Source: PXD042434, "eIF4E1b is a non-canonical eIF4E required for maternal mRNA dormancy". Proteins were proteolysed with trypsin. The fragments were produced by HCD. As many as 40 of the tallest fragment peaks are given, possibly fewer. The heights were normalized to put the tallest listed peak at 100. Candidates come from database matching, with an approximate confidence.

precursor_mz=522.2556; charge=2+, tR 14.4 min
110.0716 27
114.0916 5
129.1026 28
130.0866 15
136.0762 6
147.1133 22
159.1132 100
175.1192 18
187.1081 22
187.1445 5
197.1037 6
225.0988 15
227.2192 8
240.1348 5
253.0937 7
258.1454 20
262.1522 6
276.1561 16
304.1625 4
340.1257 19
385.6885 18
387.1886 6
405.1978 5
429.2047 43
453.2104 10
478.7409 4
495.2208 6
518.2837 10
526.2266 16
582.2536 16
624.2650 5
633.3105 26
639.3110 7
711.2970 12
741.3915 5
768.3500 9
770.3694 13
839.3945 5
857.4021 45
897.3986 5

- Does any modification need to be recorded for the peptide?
  No reportable modification.

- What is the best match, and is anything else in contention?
    SVSHDIEEK, probability 99%

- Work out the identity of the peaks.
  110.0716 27 imm. H
114.0916 5 ?
129.1026 28 y1-H2O
130.0866 15 y1-NH3
136.0762 6 ?
147.1133 22 y1
159.1132 100 a2
175.1192 18 ?
187.1081 22 b2
187.1445 5 ?
197.1037 6 SH-CO internal
225.0988 15 SH internal
227.2192 8 ?
240.1348 5 ?
253.0937 7 HD internal
258.1454 20 y2-H2O
262.1522 6 ?
276.1561 16 y2
304.1625 4 ?
340.1257 19 SHD internal
385.6885 18 y6 2+
387.1886 6 y3-H2O
405.1978 5 y3
429.2047 43 y7 2+
453.2104 10 SHDI internal
478.7409 4 y8 2+
495.2208 6 HDIE internal
518.2837 10 y4
526.2266 16 b5
582.2536 16 ?
624.2650 5 ?
633.3105 26 y5
639.3110 7 b6
711.2970 12 ?
741.3915 5 ?
768.3500 9 b7
770.3694 13 y6
839.3945 5 y7-H2O
857.4021 45 y7
897.3986 5 b8

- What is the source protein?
  Septin 9a isoform 2 (septin9a, A0AB13ABE0), residues 370 to 378.

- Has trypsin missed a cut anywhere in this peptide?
  No.

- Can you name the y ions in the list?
  y1, y2, y3, y4, y5, y6, y7 and y8.